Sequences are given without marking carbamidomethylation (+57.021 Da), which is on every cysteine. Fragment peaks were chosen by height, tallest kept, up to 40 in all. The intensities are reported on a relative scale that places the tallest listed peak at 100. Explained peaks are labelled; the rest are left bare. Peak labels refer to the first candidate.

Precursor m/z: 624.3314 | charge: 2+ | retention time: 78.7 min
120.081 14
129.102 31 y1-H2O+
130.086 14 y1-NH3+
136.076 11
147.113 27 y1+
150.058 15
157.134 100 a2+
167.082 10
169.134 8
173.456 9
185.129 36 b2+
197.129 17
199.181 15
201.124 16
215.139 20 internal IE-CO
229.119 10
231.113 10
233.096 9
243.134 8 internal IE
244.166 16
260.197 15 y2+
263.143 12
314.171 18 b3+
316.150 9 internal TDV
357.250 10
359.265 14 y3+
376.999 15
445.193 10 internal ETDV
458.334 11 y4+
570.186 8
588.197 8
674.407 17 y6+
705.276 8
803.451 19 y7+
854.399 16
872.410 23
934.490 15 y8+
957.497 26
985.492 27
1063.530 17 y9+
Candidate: AIEMETDVVIK (99%)
Modifications: none
Chemical formula: C54H94N12O19S
Matched intensity: 55%
Backbone bonds with an ion: 8 of 10
Taxon: Fusobacterium nucleatum
Residues the ladder does not order: A1-I2, T6-D7

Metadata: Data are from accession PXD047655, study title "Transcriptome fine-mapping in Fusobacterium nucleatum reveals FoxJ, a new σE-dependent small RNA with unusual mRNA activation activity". Biological source: Fusobacterium nucleatum subsp. nucleatum ATCC 23726. The proteins underwent trypsin digestion. The mass spectrometer used was Orbitrap Fusion, with HCD as the fragmentation method.